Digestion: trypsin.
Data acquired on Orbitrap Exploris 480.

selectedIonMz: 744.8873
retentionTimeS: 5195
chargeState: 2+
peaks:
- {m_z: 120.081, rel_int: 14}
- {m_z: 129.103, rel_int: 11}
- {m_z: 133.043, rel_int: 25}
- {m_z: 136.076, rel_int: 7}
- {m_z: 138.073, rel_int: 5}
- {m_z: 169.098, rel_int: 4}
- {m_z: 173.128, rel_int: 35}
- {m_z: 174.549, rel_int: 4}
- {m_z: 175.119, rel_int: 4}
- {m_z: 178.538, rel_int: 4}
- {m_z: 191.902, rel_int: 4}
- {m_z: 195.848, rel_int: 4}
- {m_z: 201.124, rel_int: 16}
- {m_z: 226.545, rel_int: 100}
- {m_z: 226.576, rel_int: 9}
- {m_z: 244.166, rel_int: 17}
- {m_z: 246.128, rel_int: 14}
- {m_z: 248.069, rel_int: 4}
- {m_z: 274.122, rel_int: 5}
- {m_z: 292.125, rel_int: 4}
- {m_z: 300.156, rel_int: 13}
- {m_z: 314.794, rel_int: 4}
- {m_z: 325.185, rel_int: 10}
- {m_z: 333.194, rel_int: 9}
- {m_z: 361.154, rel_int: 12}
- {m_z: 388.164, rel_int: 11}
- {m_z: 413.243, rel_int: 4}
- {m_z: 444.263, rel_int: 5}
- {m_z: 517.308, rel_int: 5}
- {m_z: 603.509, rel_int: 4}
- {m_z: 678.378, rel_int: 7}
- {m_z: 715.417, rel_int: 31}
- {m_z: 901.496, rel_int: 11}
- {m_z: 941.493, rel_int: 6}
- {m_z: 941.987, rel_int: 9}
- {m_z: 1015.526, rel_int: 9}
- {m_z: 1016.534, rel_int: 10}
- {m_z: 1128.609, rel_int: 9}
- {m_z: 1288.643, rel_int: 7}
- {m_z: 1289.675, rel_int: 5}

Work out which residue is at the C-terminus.
K, that is, lysine.

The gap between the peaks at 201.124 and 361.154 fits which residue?
Peak-to-peak difference 160.030; matches cysteine (C) with carbamidomethylation, residue mass 160.031.

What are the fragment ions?
| m/z | ion |
|---|---|
| 173.128 | a_2 |
| 715.417 | y_6 |
| 133.043 | imm. C(cam) |
| 244.166 | y_2 |
| 201.124 | b_2 |
| 120.081 | imm. F |
| 361.154 | b_3 |
| 129.103 | y_1-H2O |
| 901.496 | y_7 |
| 388.164 | int C(cam)LN |
| 325.185 | int PIN |
| 1016.534 | y_8 M+1 |
| 1015.526 | y_8 |
| 1128.609 | y_9 |
| 1288.643 | y_10 |

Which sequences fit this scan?
* TVC(cam)LNWPINFPK (prob. 0.99)

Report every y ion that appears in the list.
y2, y6, y7, y8, y9 and y10.